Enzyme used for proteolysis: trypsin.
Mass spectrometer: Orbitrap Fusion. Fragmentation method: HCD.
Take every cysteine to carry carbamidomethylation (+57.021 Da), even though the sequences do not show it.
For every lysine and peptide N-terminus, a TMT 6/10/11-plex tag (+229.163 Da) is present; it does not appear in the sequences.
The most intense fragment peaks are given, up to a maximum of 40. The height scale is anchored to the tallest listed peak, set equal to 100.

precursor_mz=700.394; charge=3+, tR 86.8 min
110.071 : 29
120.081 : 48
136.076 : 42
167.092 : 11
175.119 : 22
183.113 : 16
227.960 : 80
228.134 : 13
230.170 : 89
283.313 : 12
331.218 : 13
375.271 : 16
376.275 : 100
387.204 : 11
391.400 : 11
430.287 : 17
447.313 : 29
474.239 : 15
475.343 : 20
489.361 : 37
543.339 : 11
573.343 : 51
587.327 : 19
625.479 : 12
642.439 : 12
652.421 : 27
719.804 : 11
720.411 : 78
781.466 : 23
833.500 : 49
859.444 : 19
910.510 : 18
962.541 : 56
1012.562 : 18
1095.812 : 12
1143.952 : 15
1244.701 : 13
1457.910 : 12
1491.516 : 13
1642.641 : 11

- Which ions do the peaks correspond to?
  376.275: y1 +K, 489.361: y2 +I, 652.421: y3 +Y, 781.466: y4 +E, 910.510: y5 +E, 331.218: b1 +T, 573.343: b3 +LE, 720.411: b4 +F, 833.500: b5 +I, 962.541: b6 +E, 228.134: int(VQ), 120.081: imm F, 136.076: imm Y, 230.170: whole tag

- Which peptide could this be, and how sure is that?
  TLEFIEVQEEYIK (high, 99%)

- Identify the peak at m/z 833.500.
  It is b5 at m/z 833.500: the first 5 residues (TLEFI), charge 1+.

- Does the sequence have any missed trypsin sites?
  Zero missed sites.

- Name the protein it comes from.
  26S proteasome regulatory subunit 6B (CG16916, E1UIA5), residues 45 to 57 (other genes whose proteins hold it: 1).

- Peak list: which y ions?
  y1, y2, y3, y4 and y5.